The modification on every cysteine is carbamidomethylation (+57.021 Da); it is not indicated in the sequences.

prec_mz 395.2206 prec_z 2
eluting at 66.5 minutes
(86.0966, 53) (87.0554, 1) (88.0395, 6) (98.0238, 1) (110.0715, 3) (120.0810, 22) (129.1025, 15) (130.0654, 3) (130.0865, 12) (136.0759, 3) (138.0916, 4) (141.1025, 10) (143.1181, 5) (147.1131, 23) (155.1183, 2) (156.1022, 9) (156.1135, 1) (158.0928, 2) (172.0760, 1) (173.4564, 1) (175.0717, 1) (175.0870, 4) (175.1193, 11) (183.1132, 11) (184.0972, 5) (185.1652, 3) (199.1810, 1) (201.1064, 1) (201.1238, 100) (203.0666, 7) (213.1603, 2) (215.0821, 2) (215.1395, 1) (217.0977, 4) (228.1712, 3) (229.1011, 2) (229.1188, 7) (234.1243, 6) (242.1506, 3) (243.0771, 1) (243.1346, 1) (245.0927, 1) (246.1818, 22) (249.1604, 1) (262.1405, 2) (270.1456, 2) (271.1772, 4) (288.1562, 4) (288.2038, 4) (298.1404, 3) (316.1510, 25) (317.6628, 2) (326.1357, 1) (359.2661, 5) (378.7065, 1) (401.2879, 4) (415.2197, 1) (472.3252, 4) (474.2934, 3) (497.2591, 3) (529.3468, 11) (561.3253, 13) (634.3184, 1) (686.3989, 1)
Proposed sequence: DLSDIVK - firm, 99%
Modifications: none
Chemical formula: C34H60N8O13
Error: -1.7 ppm
Matched intensity: 65%
Bonds covered: 5 of 6
Taxon: Fusobacterium nucleatum
Measured neutral mass: 788.427 Da
Annotated peaks: 86.0966 L/I immonium; 88.0395 a1; 129.1025 y1-H2O; 130.0865 y1-NH3; 147.1131 y1; 175.0717 SD-CO internal; 185.1652 IV-CO internal; 201.1238 a2; 203.0666 SD internal; 213.1603 IV internal; 228.1712 y2-H2O; 229.1188 b2; 246.1818 y2; 288.1562 a3; 298.1404 b3-H2O; 316.1510 b3; 359.2661 y3; 415.2197 SDIV internal; 474.2934 y4; 561.3253 y5

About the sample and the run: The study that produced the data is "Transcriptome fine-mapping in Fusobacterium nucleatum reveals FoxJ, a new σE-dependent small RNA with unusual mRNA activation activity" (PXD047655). The sample was taken from Fusobacterium nucleatum subsp. nucleatum ATCC 23726. Sample conditions: strain: ATCC 23726; material: cells; genome: NZ_CP028109.1. Protease used: trypsin. The peptide ions were fragmented by HCD; the mass spectrometer was Orbitrap Fusion.